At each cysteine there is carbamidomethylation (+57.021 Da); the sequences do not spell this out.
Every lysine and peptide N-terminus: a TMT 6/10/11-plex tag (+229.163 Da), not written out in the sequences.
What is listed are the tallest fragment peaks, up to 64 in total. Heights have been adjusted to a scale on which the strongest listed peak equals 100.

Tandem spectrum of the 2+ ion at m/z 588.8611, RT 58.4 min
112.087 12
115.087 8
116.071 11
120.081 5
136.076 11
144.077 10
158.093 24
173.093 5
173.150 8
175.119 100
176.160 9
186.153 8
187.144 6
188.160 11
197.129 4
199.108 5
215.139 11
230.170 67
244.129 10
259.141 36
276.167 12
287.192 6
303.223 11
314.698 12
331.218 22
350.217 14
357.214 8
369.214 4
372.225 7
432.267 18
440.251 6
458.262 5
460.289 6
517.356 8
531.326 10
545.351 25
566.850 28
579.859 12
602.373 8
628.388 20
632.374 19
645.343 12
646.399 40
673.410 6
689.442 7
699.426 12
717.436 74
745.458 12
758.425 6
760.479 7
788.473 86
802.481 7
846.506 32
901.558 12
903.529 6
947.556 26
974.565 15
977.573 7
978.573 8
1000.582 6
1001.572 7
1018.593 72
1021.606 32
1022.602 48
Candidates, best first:
* TTLTAAITR (0.99)
Modified residues: only the fixed ones
Chemical formula: C48[13C]4H94N13[15N]O16
Theoretical neutral mass: 1175.7077 Da
Precursor error: -0.0 ppm
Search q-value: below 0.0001
Organism: Drosophila melanogaster
Neutral mass: 1175.708 Da
Order not fixed by the main ion series: none
What each peak is:
112.087 12 Imm-R-NH3
115.087 8 n/a
116.071 11 n/a
120.081 5 n/a
136.076 11 n/a
144.077 10 n/a
158.093 24 y1-NH3
173.093 5 int TA
173.150 8 n/a
175.119 100 y1
176.160 9 n/a
186.153 8 n/a
187.144 6 int TL-CO
188.160 11 n/a
197.129 4 int TL-H2O
199.108 5 n/a
215.139 11 int TL
230.170 67 whole tag
244.129 10 int TAA
259.141 36 y2-NH3
276.167 12 y2
287.192 6 n/a
303.223 11 a1
314.698 12 n/a
331.218 22 b1
350.217 14 n/a
357.214 8 int LTAA
369.214 4 n/a
372.225 7 y3-NH3
432.267 18 b2
440.251 6 n/a
458.262 5 n/a
460.289 6 y4
517.356 8 a3
531.326 10 y5
545.351 25 b3
566.850 28 n/a
579.859 12 p-H2O++
602.373 8 n/a
628.388 20 b4-H2O
632.374 19 y6
645.343 12 n/a
646.399 40 b4
673.410 6 n/a
689.442 7 a5
699.426 12 b5-H2O
717.436 74 b5
745.458 12 y7
758.425 6 n/a
760.479 7 a6
788.473 86 b6
802.481 7 n/a
846.506 32 y8
901.558 12 b7
903.529 6 n/a
947.556 26 n/a
974.565 15 n/a
977.573 7 n/a
978.573 8 n/a
1000.582 6 n/a
1001.572 7 n/a
1018.593 72 n/a
1021.606 32 n/a
1022.602 48 n/a

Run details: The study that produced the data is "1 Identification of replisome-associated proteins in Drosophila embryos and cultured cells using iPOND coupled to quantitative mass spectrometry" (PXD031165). The analysed material came from Drosophila melanogaster. The sample: extract: iPOND streptavidin pull-down of EdU-labelled nascent chromatin; multiplexed conditions: EdU pulse and thymidine chase replicates. For digestion, trypsin was used. Frag. method: HCD.